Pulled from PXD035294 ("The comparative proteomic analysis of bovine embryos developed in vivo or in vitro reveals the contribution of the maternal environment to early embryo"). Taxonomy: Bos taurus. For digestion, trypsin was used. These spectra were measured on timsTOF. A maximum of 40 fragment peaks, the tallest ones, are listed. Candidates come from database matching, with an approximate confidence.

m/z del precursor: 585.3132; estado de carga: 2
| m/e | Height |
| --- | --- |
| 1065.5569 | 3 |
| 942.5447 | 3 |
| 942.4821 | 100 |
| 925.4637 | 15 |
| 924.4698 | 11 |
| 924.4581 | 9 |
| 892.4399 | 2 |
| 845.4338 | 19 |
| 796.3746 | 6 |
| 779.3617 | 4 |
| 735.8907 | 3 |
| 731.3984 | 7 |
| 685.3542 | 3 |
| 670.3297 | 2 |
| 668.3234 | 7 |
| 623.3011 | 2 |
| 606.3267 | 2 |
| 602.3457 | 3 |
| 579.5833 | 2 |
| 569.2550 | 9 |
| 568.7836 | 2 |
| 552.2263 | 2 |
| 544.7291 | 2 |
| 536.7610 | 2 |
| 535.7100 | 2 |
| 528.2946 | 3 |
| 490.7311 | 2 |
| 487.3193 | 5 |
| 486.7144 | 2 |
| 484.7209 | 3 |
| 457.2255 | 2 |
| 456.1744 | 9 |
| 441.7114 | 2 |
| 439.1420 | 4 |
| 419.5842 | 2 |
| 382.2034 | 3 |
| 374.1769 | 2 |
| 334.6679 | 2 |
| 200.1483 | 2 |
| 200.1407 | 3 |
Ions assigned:
ion	m/z
y4	487.3193
y5 +D	602.3457
y6 +E	731.3984
y7 +N	845.4338
y8 +P	942.4821
y9^2 +L	528.2946
b7	796.3746
y8-H2O	924.4698
y8-NH3	925.4637
b7-NH3	779.3617
a2	200.1407
EDIV internal	457.2255
PNEDI internal	569.2550
PNEDIV internal	668.3234
Ranking:
  NLPNEDIVQK (prob. 0.99)
Modifications: none
Molecular formula: C50H84N14O18
Explained intensity: 73%
Backbone bonds with an ion: 7 of 9
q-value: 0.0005
Source protein: Protein SON (SON, F1MYN8)
Position in protein: 55-64
Neutral mass: 1168.612 Da
Stretches of unproven order: V8-K10